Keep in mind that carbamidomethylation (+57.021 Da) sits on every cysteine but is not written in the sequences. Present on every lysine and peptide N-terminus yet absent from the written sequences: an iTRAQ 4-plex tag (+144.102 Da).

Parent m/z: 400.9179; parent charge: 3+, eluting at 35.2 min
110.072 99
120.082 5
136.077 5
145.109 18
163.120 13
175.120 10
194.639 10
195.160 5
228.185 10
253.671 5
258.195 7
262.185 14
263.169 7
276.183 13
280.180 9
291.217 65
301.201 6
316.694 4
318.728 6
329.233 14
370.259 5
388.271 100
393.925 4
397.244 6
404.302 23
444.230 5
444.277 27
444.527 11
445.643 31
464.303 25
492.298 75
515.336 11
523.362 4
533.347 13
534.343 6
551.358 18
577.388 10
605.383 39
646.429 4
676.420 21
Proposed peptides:
* LAYIAHPK | 99%
Modified residues: only the fixed ones | Elemental formula: C52[13C]6H93N13[15N]2O12 | Backbone bonds with an ion: 7 of 7 | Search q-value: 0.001 | From protein: Large ribosomal subunit protein eL29 (RPL29, P47914) | Position in protein: 96-103 | Order not shown by the fragments: none
Peak annotations: imm. H = 110.072 | imm. Y = 136.077 | y2++ = 194.639 | b1 = 258.195 | y3++ = 263.169 | y1 = 291.217 | b2 = 329.233 | y2-H2O = 370.259 | y2 = 388.271 | a3 = 464.303 | b3 = 492.298 | a4 = 577.388 | b4 = 605.383 | b5 = 676.420

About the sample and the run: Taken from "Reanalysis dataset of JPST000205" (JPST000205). The sample is from Homo sapiens. Quantitative proteomics comparing a metastatic clone of the colorectal cancer cell line HCT116 with its non-metastatic parent clone. Samples were iTRAQ 4-plex labelled (metastatic: 116/117. Experimental condition: strain: HCT116; material: cells; health: colorectal cancer; itraq mix: metastatic clone (116, 117) vs non-metastatic parent clone (114, 115). Digestion protease: trypsin. Data acquired on LTQ Orbitrap Velos.